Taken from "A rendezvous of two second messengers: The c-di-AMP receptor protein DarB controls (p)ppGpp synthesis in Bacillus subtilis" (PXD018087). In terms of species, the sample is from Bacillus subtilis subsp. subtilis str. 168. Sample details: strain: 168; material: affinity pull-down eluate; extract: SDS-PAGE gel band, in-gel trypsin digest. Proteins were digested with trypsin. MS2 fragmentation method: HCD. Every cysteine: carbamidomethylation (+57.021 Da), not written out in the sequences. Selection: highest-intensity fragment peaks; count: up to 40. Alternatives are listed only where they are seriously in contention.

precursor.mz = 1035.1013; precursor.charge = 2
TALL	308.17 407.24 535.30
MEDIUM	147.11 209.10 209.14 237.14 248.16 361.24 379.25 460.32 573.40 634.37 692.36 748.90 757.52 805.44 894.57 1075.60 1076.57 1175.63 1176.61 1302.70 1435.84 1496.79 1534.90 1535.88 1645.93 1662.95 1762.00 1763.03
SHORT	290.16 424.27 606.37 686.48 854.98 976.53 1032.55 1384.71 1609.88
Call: VAHVQIGNNLEHALLVLTK (almost certain)
PTMs: none
Chemical formula: C93H157N27O26
Matched intensity: 77%
Cleavages seen: 11 of 18
Residues the ladder does not order: V1-H3, I6-E11
What each peak is:
ion	m/z
y(1)	147.11
internal-AH	209.10
internal-HV-CO	209.14
internal-HV	237.14
y(2)	248.16
b(3)-H2O	290.16
b(3)	308.17
y(3)	361.24
a(4)	379.25
b(4)	407.24
y(4)	460.32
b(5)	535.30
y(5)	573.40
y(6)	686.48
b(13)^2	692.36
b(14)^2	748.90
y(7)	757.52
b(15)^2	805.44
b(16)^2	854.98
y(8)	894.57
b(11)	1175.63
b(14)	1496.79
y(14)	1534.90
b(15)	1609.88
y(15)-NH3	1645.93
y(15)	1662.95
y(16)	1762.00